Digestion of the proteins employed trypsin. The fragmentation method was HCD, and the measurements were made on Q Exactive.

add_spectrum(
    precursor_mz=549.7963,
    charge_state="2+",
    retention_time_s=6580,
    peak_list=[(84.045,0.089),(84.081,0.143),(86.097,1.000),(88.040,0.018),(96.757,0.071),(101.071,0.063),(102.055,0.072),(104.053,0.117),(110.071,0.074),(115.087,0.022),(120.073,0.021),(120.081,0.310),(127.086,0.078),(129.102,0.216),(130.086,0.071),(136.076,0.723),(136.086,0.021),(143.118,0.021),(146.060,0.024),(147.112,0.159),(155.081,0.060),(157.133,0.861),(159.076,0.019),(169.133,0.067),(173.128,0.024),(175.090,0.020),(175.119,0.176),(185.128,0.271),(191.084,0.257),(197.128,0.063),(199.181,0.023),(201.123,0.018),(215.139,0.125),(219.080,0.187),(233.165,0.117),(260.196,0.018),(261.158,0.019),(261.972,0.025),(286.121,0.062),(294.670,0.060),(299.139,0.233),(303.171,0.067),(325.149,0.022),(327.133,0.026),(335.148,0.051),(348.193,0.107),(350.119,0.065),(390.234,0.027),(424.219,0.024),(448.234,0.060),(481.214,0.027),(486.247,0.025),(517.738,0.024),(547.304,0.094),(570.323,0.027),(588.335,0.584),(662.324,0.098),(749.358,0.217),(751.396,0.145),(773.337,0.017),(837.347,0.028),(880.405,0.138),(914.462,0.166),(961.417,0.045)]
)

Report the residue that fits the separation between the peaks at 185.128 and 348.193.
Between the peaks lies a gap of 163.065, matching tyrosine (Y), for which the residue mass is 163.063.

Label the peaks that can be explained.
mz,ion
84.081,K-NH3 immonium
86.097,L/I immonium
129.102,y1-H2O
130.086,y1-NH3
136.076,Y immonium
147.112,y1
157.133,a2
159.076,internal TG
185.128,b2
294.670,y6(2+)
299.139,internal YY-CO
327.133,internal YY
348.193,b3
390.234,y4
570.323,y6-H2O
588.335,y6
751.396,y7
914.462,y8

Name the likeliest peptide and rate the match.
{"AIYYPTGSVK": "99%"}
Likely interfering peptide: M[+15.9949]AMSDVLC[+57.0215]R (2+), giving y1 175.119, b2 219.080, y2 335.148, b3 350.119, y3 448.234, y4 547.304, y5 662.324, y6 749.358, y7 880.405